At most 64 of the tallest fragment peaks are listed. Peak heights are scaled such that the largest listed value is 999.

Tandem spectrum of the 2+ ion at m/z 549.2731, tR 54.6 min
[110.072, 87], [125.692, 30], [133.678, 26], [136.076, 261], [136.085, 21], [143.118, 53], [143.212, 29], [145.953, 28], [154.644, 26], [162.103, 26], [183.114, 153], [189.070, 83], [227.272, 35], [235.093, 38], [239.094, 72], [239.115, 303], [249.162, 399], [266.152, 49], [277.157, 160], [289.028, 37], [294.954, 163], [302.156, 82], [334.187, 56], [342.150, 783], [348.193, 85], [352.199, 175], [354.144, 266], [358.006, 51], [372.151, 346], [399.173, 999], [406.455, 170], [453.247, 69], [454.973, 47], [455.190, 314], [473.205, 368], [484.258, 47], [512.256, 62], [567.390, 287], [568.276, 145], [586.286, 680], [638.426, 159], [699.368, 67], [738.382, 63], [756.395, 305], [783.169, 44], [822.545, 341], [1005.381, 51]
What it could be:
  [Gln->pyro-Glu]-QVMGLITHTD | 99%
Mods: cyclisation to pyroglutamate on the N-terminus; Precursor error: +8.5 ppm; Matched intensity: 67%; Protein match: Pre-mRNA-splicing factor 38B (PRPF38B, Q5VTL8); Species: Homo sapiens; Neutral mass: 1096.532 Da; Order taken from the database: Q1-M3, T9-D10
Labelled peaks: b4+ at 399.173 | b3+ at 342.150 | y5+ at 586.286 | y4+ at 473.205 | y3+ at 372.151 | y4-H2O+ at 455.190 | y7+ at 756.395 | int(TH) at 239.115 | y3-H2O+ at 354.144 | int(ITH) at 352.199 | a2+ at 183.114 | y5-H2O+ at 568.276 | immonium H at 110.072 | int(MG) at 189.070 | int(MGL) at 302.156 | int(ITHT) at 453.247 | y6+ at 699.368 | y7-H2O+ at 738.382 | b5+ at 512.256 | int(ITH-H2O) at 334.187 | a5+ at 484.258 | y2+ at 235.093

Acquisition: The sample material stems from Homo sapiens. Fragmented using HCD.